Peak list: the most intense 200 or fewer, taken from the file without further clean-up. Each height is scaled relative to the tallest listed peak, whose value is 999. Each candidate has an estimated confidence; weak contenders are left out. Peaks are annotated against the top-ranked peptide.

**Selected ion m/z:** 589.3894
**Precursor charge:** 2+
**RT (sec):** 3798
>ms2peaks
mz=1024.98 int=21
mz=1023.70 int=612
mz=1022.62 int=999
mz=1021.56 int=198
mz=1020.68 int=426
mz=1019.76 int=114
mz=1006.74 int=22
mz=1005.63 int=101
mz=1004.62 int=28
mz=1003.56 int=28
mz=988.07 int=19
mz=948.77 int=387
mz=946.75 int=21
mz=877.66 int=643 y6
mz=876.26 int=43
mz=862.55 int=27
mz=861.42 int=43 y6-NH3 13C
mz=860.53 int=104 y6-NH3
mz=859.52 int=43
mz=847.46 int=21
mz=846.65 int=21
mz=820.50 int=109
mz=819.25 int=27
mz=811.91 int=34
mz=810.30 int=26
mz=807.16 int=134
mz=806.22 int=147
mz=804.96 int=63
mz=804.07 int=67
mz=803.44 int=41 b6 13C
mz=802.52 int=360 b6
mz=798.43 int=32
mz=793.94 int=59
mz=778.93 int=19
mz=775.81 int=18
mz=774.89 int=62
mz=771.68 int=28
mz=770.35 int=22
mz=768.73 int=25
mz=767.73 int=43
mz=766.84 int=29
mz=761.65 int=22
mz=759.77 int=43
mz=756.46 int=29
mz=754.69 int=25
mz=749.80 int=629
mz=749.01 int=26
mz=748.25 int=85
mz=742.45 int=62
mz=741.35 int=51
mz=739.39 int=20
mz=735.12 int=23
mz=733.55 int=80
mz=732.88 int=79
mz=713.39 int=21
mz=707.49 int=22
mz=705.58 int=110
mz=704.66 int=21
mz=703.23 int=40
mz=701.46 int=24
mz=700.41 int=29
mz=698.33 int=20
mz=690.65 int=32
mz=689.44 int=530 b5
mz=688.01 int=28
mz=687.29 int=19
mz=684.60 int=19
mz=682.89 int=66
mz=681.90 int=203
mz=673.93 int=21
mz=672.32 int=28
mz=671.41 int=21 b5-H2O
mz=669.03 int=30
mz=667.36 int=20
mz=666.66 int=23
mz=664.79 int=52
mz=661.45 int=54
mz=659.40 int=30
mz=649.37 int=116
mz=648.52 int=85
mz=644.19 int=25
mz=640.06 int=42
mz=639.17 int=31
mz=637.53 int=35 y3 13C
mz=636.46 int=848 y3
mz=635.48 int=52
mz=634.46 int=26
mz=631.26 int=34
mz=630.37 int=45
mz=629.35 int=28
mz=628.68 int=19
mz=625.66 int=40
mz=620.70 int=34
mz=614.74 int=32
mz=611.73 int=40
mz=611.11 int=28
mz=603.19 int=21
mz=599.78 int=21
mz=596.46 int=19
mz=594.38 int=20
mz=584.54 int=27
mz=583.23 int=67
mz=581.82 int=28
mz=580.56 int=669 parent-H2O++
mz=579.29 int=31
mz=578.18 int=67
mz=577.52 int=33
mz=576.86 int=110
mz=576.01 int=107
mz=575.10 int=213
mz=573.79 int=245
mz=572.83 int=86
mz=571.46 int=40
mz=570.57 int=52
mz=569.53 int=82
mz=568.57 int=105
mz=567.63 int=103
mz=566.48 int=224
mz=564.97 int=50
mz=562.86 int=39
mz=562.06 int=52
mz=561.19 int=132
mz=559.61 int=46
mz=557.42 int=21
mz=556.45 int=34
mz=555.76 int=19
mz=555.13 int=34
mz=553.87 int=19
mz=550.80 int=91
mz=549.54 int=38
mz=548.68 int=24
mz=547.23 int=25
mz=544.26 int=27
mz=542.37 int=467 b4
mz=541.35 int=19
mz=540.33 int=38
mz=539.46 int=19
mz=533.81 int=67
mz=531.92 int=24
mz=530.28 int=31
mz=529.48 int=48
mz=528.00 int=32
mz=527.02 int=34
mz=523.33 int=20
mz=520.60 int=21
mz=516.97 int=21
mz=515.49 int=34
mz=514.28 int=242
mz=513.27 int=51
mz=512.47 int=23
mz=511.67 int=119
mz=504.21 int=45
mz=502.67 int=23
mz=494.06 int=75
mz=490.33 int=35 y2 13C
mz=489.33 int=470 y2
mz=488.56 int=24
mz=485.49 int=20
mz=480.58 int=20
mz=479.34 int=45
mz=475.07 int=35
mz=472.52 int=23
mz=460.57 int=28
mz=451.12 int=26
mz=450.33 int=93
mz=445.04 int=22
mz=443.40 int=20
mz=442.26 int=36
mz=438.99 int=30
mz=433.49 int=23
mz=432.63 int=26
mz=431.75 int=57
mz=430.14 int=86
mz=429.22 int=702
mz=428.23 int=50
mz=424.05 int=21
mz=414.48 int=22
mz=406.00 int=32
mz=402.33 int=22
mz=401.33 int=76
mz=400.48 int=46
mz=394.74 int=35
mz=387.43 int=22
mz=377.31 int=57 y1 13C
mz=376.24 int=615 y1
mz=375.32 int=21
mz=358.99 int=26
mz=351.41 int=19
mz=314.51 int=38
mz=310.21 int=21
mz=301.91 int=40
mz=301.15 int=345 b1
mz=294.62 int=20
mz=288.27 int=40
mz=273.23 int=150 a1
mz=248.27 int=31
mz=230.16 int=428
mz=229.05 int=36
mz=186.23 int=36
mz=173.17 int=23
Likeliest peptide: (tmt)-AAAVFIK(tmt) (confidence 0.85)
Molecular formula: C51[13C]8H98N10[15N]2O12 | Precursor error: +0.5 ppm | Share of listed intensity explained: 30% | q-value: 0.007 | Protein: Vasoactive intestinal polypeptide receptor 1 (VIPR1, P32241) | Residues: 189-195 | Neutral mass: 1176.764 Da

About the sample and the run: The origin of the sample is Homo sapiens. Decellularised scaffolds were homogenised, lysed in SDS/TEAB, reduced, alkylated (MMTS) and trypsin-digested by FASP, then TMT-labelled and analysed by LC-MS/MS on an Orbitrap Fusion. The sample: material: decellularised tumour scaffold; clinical group: myxoid liposarcoma. Proteolytic enzyme: trypsin. Spectra were acquired by CID fragmentation; the instrument was Orbitrap Fusion. Fragments were measured at unit resolution, so match them within 0.5 m/z.